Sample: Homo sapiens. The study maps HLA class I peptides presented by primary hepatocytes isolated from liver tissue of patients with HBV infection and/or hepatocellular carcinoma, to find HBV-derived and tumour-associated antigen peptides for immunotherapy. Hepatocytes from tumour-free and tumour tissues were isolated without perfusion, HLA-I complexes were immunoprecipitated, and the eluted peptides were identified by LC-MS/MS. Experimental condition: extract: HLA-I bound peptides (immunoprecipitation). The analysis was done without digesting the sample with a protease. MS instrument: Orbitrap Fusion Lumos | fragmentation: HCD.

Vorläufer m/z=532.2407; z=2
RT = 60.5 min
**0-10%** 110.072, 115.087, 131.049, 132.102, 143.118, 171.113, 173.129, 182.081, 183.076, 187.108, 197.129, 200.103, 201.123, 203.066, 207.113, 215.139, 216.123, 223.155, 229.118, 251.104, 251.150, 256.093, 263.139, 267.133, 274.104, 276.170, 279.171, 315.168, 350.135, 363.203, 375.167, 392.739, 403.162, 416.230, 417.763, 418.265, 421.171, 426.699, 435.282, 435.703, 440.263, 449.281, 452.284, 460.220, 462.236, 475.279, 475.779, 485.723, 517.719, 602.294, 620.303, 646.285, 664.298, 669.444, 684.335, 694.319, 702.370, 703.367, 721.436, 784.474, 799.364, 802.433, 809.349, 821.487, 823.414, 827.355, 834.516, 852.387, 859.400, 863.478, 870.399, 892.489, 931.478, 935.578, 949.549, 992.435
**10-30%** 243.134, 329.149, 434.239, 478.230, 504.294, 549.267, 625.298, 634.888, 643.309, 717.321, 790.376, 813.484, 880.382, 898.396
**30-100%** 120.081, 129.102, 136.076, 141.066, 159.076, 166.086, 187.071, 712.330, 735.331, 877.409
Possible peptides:
- ADSFKADYF (very strong)
Modified residues: none
Theoretical neutral mass: 1062.4658 Da
Matched intensity: 56%
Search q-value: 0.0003
Species: Homo sapiens
Observed mass: 1062.467 Da
Residues whose order the peaks leave open: none
Matched peaks:
- immonium F, 120.08
- immonium Y, 136.08
- a2, 159.08
- y1, 166.09
- b2, 187.07
- int DS, 203.07
- b3-H2O, 256.09
- b3, 274.10
- int FK, 276.17
- int KAD, 315.17
- y2, 329.15
- int DSF, 350.14
- int SFK, 363.20
- b4-H2O, 403.16
- b4, 421.17
- int SFKA, 434.24
- int FKAD, 462.24
- int DSFK, 478.23
- b5, 549.27
- b6-H2O, 602.29
- b6, 620.30
- y5-H2O, 625.30
- y5, 643.31
- b7-H2O, 717.32
- b7, 735.33
- y6, 790.38
- y7-H2O, 859.40
- a8, 870.40
- y7, 877.41
- b8-H2O, 880.38
- b8, 898.40
- y8, 992.44